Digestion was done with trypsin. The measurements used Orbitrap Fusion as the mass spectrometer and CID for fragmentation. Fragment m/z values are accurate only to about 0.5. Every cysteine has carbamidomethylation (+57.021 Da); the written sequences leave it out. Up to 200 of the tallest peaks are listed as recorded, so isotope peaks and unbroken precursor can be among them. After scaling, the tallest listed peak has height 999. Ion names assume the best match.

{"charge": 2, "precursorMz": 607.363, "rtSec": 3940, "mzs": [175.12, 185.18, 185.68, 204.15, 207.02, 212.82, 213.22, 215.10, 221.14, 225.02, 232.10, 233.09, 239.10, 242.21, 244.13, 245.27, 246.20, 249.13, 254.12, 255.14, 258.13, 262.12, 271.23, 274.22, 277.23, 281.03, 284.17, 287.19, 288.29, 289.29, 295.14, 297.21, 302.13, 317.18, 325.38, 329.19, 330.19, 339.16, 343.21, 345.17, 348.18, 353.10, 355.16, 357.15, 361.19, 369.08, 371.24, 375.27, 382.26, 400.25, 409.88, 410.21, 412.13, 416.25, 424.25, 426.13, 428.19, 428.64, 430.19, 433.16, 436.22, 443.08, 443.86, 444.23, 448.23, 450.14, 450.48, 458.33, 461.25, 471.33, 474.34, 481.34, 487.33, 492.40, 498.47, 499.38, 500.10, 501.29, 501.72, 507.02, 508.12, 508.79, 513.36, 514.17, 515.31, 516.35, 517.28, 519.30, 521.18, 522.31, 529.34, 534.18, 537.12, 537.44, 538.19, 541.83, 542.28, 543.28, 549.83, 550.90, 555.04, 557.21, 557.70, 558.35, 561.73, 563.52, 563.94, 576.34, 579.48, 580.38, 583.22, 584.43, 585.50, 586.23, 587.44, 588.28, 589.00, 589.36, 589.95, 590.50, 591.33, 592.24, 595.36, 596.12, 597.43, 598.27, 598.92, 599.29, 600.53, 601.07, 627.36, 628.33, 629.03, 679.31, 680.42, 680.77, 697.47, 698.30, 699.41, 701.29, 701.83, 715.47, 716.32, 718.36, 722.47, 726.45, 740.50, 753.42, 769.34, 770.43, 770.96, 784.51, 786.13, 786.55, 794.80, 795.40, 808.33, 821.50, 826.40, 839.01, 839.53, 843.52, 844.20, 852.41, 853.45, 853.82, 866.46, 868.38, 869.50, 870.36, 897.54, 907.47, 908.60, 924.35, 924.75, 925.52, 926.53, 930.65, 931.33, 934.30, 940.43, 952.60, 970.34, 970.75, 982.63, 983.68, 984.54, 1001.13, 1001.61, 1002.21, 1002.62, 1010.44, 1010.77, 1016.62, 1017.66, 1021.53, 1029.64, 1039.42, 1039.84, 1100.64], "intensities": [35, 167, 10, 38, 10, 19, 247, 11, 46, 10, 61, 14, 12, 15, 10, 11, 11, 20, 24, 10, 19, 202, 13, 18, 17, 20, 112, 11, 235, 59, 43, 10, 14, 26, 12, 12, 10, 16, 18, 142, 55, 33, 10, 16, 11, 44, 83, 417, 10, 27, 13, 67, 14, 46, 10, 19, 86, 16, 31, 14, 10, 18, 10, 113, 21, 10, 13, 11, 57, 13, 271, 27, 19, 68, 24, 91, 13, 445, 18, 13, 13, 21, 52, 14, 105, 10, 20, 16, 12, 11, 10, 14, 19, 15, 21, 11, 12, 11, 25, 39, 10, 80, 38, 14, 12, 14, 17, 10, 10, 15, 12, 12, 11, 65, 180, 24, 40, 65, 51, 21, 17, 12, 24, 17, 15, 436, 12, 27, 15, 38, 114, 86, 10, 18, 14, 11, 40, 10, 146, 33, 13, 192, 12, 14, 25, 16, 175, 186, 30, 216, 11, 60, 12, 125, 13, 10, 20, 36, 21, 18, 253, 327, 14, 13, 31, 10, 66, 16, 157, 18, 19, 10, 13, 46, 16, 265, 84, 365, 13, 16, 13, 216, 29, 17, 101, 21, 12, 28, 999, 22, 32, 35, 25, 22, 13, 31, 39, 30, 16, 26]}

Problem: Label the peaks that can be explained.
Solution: 175.12 [y1]; 185.18 [a2]; 213.22 [b2]; 262.12 [y2]; 284.17 [b3]; 371.24 [b4]; 375.27 [y3]; 400.25 [a5]; 410.21 [b5-H2O]; 428.19 [b5]; 474.34 [y4]; 481.34 [b6-H2O]; 499.38 [b6]; 501.29 [y10 2+]; 550.90 [y11 2+]; 587.44 [y5]; 588.28 [y5 isotope]; 598.27 [precursor-H2O 2+]; 627.36 [b7]; 697.47 [y6-H2O]; 698.30 [y6-H2O isotope]; 715.47 [y6]; 716.32 [y6 isotope]; 722.47 [b8-H2O]; 740.50 [b8]; 786.55 [y7]; 821.50 [b9-H2O]; 839.53 [b9]; 843.52 [y8]; 930.65 [y9]; 952.60 [b10]; 1001.61 [y10]; 1100.64 [y11]

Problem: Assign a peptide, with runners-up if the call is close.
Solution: IVASGAQIVLSR [0.99]

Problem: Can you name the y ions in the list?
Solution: y1, y2, y3, y4, y5, y6, y7, y8, y9, y10 and y11.